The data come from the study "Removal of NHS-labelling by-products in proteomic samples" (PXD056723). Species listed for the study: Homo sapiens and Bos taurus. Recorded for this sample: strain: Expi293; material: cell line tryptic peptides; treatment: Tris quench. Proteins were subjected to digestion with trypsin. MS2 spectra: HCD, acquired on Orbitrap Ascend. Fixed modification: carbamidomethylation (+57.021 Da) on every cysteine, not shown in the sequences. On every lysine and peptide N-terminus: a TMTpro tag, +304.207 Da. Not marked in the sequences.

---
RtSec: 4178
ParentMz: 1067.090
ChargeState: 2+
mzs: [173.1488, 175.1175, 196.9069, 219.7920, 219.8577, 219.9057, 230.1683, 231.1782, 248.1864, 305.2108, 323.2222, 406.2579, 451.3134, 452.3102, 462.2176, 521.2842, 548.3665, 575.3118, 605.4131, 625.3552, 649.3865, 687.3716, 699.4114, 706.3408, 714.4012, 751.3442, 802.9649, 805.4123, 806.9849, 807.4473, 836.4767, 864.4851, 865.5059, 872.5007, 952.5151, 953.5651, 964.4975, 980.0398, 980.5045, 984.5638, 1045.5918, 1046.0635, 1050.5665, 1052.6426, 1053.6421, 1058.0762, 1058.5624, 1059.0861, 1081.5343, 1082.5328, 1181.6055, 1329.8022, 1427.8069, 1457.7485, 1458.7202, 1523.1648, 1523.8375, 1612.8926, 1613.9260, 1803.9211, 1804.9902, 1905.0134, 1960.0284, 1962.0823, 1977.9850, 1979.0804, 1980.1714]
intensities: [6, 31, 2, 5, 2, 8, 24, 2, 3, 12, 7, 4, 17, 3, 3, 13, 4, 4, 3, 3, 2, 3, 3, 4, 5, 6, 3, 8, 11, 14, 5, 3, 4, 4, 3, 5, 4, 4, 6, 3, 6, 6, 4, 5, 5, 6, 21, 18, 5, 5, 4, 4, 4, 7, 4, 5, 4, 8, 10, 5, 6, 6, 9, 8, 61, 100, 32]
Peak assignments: 175.1175 is y1 | 575.3118 is y5 | 706.3408 is y6 | 805.4123 is y7 | 1081.5343 is y9 | 1612.8926 is y11 | 406.2579 is b1 | 521.2842 is b2 | 953.5651 is b3 | 1052.6426 is b4 | 1427.8069 is b7 | 836.4767 is b9^2 | 980.0398 is b12^2 | 1058.0762 is parent-H2O^2 | 1058.5624 is parent-NH3^2 | 305.2108 is whole tag | 1053.6421 is b4 iso1 | 1082.5328 is y9 iso1
Ranked matches:
1. TDKVFEVMLATDR (99%)
Mods: only the fixed ones
Chemical formula: C82[13C]14H159N19[15N]4O28S
Monoisotopic mass: 2132.1797 Da
Share of listed intensity explained: 24%
Measured neutral mass: 2132.165 Da